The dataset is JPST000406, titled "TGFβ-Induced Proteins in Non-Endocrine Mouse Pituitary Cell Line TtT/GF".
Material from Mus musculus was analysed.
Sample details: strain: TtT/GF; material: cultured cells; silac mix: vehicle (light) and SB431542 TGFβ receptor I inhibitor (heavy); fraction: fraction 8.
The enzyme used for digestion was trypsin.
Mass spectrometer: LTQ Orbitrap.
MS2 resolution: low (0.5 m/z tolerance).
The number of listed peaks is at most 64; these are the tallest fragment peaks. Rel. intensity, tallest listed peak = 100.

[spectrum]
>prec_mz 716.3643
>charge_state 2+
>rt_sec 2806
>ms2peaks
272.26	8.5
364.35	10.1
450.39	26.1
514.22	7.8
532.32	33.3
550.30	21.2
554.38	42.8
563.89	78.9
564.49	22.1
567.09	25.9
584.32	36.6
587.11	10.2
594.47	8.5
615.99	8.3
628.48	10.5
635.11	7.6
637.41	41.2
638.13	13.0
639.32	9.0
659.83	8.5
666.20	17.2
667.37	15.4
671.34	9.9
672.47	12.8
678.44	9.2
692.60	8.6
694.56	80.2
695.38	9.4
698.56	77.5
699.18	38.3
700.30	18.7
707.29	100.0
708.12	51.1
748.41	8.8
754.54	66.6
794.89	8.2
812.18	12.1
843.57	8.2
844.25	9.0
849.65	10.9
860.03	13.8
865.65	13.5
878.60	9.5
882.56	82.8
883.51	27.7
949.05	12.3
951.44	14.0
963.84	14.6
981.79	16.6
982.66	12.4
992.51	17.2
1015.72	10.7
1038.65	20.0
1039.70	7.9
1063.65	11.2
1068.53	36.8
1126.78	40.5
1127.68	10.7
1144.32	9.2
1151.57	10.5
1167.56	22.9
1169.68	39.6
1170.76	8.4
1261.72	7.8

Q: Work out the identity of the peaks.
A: 554.38: y4, 754.54: y6 +SL, 882.56: y7 +Q, 1038.65: y9 +GV, 1167.56: y10 +E, 584.32: y10++, 635.11: y11++ +T, 550.30: b5, 678.44: b6 +Q, 878.60: b8 +SL, 992.51: b9 +N, 532.32: b5-H2O, 748.41: b7-NH3, 1261.72: b11-H2O, 707.29: precursor-H2O++, 883.51: y7 M+1, 1039.70: y9 M+1

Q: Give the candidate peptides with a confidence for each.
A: YTEGVQSLNWTK[+6.0201] (99%)

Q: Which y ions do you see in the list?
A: y4, y6, y7, y9, y10 and y11.

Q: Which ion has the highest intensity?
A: m/z: 707.29 | Ion: precursor-H2O++ | Description: the whole peptide after loss of water